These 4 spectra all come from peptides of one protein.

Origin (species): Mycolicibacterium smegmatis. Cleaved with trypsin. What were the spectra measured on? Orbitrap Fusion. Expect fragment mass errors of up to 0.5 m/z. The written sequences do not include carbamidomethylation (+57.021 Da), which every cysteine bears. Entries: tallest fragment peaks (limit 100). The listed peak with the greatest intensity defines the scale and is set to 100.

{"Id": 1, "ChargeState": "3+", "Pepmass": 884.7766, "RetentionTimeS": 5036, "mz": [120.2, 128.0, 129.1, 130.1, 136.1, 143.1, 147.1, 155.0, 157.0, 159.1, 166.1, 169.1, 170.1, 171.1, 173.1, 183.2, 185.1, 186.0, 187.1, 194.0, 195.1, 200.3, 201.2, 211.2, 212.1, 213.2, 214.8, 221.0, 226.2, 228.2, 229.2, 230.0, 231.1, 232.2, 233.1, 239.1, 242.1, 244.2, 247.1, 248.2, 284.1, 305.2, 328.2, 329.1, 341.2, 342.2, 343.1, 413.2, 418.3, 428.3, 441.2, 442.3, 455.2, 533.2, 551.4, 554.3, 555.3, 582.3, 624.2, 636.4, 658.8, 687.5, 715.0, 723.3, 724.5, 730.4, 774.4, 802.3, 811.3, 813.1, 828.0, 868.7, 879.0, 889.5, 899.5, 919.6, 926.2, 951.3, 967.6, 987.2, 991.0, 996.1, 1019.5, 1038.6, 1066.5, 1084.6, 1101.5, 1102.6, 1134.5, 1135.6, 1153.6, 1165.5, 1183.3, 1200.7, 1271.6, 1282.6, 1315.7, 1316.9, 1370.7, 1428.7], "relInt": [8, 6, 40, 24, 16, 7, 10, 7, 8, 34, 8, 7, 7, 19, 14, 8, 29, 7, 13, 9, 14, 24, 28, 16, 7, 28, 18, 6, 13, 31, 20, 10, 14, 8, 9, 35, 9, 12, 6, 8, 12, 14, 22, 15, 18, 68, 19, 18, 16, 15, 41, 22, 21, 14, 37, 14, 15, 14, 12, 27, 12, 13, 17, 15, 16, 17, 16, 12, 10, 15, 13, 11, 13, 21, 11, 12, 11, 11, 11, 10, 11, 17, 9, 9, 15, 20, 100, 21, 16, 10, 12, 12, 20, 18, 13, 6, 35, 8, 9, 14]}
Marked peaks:
y(1) 147.1
y(2) 248.2
y(3) 305.2
y(4) 418.3
y(9) 1019.5
y(10) 1134.5
y(11) 1271.6
y(11) 2+ 636.4
y(12) 1370.7
b(2) 239.1
b(11) 1084.6
b(13) 1282.6
b(19) 2+ 996.1
y(1)-H2O 129.1
b(7)-H2O 624.2
b(8)-H2O 723.3
b(11)-H2O 1066.5
b(19)-H2O 2+ 987.2
a(2) 211.2
parent-H2O 3+ 879.0
Top hit: HTGSGTTVLDDVVVHDDELFPLGTK
Estimated confidence: almost certain
Runners-up: none close

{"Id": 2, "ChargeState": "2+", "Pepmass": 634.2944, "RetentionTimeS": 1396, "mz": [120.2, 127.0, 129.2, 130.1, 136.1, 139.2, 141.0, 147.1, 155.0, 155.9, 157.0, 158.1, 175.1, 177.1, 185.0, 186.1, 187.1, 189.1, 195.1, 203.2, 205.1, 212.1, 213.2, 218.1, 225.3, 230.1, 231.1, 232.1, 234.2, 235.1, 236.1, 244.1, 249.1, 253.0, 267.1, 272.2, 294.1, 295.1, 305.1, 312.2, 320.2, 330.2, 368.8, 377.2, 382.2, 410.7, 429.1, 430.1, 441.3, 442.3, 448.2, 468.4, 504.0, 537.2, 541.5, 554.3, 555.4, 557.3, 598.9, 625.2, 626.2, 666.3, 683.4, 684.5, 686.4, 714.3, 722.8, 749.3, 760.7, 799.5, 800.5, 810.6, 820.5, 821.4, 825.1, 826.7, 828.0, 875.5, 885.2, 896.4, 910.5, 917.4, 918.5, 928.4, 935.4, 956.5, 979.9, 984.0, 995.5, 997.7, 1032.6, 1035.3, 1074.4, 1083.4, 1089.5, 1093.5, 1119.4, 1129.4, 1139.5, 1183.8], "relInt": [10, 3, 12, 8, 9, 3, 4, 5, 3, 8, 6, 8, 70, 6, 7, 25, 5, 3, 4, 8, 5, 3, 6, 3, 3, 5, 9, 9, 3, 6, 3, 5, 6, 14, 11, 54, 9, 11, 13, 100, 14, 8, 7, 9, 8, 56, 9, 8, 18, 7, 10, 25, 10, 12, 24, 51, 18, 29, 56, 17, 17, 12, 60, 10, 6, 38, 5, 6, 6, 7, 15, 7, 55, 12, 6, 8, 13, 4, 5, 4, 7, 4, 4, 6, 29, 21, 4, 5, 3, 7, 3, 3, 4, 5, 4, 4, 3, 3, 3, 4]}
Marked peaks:
y(1) 175.1
y(2) 312.2
y(3) 441.3
y(4) 554.3
y(5) 683.4
y(6) 820.5
y(6) 2+ 410.7
y(7) 935.4
y(7) 2+ 468.4
y(9) 1139.5
y(10) 2+ 598.9
b(2) 129.2
b(3) 186.1
b(5) 448.2
b(7) 714.3
b(9) 956.5
b(10) 1093.5
y(2)-H2O 294.1
y(2)-NH3 295.1
y(4)-NH3 537.2
y(5)-NH3 666.3
y(7)-H2O 917.4
a(4) 305.1
a(6) 557.3
parent-H2O 2+ 625.2
imm. F 120.2
y(3) M+1 442.3
y(4) M+1 555.4
y(5) M+1 684.5
y(6) M+1 821.4
Top hit: AGGFDHELEHR
Estimated confidence: almost certain
Runners-up: none close

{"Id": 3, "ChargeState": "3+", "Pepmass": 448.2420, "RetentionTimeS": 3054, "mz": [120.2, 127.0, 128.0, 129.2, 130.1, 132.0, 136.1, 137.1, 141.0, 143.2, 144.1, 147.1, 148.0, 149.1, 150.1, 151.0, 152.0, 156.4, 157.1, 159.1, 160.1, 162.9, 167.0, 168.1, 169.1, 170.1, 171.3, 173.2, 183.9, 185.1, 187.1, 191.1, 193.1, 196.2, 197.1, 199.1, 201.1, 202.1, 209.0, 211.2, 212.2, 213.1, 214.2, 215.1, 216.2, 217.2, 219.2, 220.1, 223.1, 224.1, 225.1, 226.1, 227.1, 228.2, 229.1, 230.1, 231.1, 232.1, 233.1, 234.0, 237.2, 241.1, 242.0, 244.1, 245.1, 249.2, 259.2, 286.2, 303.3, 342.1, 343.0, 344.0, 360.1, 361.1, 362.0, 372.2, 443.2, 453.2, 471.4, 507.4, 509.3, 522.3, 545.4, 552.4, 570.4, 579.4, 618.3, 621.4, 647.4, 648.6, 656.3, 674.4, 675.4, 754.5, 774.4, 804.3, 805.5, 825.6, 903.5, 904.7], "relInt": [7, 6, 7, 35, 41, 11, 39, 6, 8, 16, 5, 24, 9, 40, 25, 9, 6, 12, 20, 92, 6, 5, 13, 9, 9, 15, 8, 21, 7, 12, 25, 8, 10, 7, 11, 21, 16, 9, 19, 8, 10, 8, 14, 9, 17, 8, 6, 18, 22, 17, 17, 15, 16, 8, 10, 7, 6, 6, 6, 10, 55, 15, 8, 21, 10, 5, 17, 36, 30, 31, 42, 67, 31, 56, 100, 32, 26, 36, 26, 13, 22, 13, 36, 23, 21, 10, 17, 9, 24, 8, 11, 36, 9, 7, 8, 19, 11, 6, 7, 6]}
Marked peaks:
y(2) 303.3
y(4) 545.4
y(5) 674.4
b(2) 237.2
b(5) 570.4
b(2)-H2O 219.2
b(5)-H2O 552.4
b(4) or y(8)-H2O 2+ 471.4
imm. F 120.2
y(5) M+1 675.4
Top hit: VHFSVVEELQR
Estimated confidence: almost certain
Runners-up: none close

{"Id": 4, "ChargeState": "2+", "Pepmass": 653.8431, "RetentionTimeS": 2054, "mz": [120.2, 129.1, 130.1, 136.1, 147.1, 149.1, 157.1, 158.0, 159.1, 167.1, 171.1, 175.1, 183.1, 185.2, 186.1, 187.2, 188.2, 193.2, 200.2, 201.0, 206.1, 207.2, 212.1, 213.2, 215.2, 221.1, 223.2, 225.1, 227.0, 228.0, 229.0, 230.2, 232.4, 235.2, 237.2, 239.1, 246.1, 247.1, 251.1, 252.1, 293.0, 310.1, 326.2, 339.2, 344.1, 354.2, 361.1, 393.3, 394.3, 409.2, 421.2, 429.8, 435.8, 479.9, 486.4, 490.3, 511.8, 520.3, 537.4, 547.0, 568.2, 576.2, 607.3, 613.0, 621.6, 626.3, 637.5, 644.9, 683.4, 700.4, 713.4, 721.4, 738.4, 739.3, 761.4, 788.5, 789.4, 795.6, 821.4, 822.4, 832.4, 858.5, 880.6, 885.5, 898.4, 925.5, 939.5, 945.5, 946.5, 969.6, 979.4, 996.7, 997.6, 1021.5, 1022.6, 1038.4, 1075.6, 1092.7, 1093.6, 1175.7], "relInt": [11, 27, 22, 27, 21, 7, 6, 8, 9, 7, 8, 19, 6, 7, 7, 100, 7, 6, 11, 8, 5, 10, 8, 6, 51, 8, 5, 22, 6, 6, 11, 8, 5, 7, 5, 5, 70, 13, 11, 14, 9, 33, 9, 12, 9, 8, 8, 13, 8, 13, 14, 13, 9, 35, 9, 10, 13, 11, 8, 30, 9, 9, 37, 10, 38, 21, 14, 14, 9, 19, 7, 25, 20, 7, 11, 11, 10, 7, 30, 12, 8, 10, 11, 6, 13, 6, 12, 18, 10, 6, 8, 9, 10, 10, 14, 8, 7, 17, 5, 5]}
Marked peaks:
y(1) 147.1
y(2) 310.1
y(3) 409.2
y(5) 607.3
y(6) 721.4
y(7) 858.5
y(7) 2+ 429.8
y(8) 945.5
y(9) 1092.7
y(9) 2+ 547.0
b(2) 215.2
b(6) 700.4
b(8) 898.4
b(9) 997.6
y(1)-H2O 129.1
y(9)-NH3 1075.6
b(5)-H2O 568.2
b(6)-NH3 683.4
b(9)-H2O 979.4
a(2) 187.2
a(9) 969.6
parent-H2O 2+ 644.9
imm. Y 136.1
y(8) M+1 946.5
y(9) M+1 1093.6
Top hit: TLFSHNPTVYK
Estimated confidence: almost certain
Runners-up: none close

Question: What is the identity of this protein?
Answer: Acyl-CoA dehydrogenase (MSMEI_3175, I7FLM8).

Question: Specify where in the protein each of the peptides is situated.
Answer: VHFSVVEELQR (93-103), HTGSGTTVLDDVVVHDDELFPLGTK (206-230), AGGFDHELEHR (319-329), TLFSHNPTVYK (376-386).

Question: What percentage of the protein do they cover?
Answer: Coverage: 58 of 406 residues, 14%.